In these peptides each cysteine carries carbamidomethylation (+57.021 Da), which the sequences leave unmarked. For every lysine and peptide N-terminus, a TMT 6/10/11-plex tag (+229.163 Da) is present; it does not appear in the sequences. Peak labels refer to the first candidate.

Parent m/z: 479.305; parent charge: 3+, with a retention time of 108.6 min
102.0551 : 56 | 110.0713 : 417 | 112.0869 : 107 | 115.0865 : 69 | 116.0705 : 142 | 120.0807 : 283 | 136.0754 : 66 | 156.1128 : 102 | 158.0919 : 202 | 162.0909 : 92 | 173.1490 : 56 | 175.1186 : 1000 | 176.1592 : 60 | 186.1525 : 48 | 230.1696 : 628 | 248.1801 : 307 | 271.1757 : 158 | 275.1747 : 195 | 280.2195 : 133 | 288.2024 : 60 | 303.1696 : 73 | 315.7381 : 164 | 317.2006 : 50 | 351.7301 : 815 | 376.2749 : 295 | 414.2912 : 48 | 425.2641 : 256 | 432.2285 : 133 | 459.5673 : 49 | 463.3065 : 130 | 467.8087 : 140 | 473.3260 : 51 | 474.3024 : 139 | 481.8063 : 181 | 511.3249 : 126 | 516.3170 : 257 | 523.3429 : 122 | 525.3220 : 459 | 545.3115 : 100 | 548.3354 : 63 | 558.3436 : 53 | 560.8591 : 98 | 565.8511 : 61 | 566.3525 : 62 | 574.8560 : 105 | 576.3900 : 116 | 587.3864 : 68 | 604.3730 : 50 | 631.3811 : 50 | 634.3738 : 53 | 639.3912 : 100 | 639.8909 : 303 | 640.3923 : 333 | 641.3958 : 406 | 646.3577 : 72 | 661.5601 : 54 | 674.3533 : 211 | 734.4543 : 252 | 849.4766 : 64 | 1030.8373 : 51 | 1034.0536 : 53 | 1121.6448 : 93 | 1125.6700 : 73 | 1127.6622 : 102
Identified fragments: 112.0869 = Imm-R-NH3 | 120.0807 = Imm-F | 158.0919 = y1-NH3 | 175.1186 = y1 | 230.1696 = intact tag | 271.1757 = y2-NH3 | 288.2024 = y2 | 351.7301 = b2++ | 425.2641 = b3++ | 474.3024 = y4 | 481.8063 = b4++ | 516.3170 = b5-H2O++ | 525.3220 = b5++ | 565.8511 = b6-H2O++ | 566.3525 = b6-H2O++ isotope | 574.8560 = b6++ | 587.3864 = y5 | 734.4543 = y6 | 849.4766 = y7
Leading candidate: KDFISVLR, 0.99
Formula: C61[13C]8H116N14[15N]2O16
Taxon: Mus musculus

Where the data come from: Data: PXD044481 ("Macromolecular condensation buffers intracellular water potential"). The biological source of the sample is Mus musculus. The sample: material: primary lung fibroblasts; tmt channels: control, hypoosmotic, hyperosmotic, low temperature, high temperature (duplicates) mixed in one run. The digestion used trypsin. The fragmentation method was HCD, and the measurements were made on Q Exactive.